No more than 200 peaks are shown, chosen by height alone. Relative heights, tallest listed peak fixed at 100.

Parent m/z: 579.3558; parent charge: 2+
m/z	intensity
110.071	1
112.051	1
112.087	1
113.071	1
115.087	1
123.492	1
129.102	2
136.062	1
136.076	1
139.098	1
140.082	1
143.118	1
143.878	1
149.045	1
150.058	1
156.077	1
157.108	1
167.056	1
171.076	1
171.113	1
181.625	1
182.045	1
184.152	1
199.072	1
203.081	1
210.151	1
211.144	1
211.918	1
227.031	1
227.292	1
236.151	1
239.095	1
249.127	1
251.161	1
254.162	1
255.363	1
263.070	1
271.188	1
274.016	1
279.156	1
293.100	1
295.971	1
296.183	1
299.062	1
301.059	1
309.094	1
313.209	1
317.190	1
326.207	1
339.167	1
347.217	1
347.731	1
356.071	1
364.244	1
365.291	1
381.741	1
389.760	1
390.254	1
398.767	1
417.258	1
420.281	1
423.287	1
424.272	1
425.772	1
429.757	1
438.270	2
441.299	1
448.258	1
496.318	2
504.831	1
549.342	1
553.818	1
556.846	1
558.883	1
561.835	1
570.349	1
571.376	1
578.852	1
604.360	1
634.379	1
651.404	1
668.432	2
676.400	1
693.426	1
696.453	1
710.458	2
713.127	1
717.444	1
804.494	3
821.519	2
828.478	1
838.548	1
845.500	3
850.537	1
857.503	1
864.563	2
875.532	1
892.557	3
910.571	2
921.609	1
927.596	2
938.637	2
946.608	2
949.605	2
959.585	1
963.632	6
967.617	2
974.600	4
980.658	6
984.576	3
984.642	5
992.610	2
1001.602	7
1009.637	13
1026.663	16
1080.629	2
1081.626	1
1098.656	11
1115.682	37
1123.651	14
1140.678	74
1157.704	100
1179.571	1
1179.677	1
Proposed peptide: RRQLRKAVM
Confidence: high
Elemental formula: C48H92N20O11S
Monoisotopic mass: 1156.6975 Da
Order not shown by the fragments: none
What each peak is:
* 112.09 = immonium R-NH3
* 150.06 = y1
* 249.13 = y2
* 296.18 = b2-NH3
* 313.21 = b2
* 347.22 = b5-NH3(2+)
* 448.26 = y4
* 496.32 = b8-NH3(2+)
* 504.83 = b8(2+)
* 570.35 = p-H2O(2+)
* 604.36 = y5
* 693.43 = b5-NH3
* 710.46 = b5
* 717.44 = y6
* 821.52 = b6-NH3
* 828.48 = y7-NH3
* 838.55 = b6
* 845.50 = y7
* 892.56 = b7-NH3
* 984.58 = y8-NH3
* 1001.60 = y8
* 1157.70 = p

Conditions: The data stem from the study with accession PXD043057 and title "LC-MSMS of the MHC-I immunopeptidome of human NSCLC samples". Derived from Homo sapiens. Sample conditions: material: lung tumor tissue; clinical group: non-small cell lung carcinoma; extract: MHC class I immunoprecipitation (W6/32), eluted peptides. Digestion enzyme: none used. Run on orbitrap.